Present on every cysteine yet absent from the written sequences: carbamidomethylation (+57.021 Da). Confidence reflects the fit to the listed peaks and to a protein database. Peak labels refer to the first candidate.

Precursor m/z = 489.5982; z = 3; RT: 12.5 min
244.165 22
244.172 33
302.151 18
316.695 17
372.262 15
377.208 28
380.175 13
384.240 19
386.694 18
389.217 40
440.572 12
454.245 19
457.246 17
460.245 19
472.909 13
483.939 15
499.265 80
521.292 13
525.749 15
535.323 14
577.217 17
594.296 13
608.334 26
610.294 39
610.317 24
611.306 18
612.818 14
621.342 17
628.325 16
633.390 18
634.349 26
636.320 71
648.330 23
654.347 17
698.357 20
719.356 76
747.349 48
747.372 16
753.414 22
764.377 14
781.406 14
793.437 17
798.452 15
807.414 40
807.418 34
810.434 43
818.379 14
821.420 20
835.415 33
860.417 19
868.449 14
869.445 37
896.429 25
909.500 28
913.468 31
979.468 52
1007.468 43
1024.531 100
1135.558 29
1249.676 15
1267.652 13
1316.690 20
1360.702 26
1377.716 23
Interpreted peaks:
244.165  y2
316.695  y5^2
372.262  y3
535.323  y4
634.349  y10^2
698.357  b6
807.418  a7
835.415  b7
1249.676  y10-H2O
Proposed peptide: AQDVQRHPYKPK
Conf.: 90%
Modified residues: none
Elemental formula: C65H103N21O18
Precursor error: -4.2 ppm
Intensity explained: 12%
Bonds covered: 6 of 11
Observed mass: 1465.773 Da
Order not fixed by the main ion series: A1-Q2, D3-R6, P11-K12

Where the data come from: The study covers Saccharomyces cerevisiae and Escherichia coli str. K-12 substr. W3110. The study develops a workflow to enrich newly synthesised proteins labelled by BONCAT (azidohomoalanine) using click chemistry and streptavidin affinity capture for metaproteomics. It was tested on a mixture of AHA-labelled E. coli shifted from glucose to lactose and unlabelled yeast. It was then applied to a laboratory biogas reactor community shifted from glucose to ethanol. Conditions of this sample: extract: newly synthesised protein eluate (amino acid-blocked streptavidin beads). Protease: trypsin. MS used: Bruker Daltonics timsTOF series.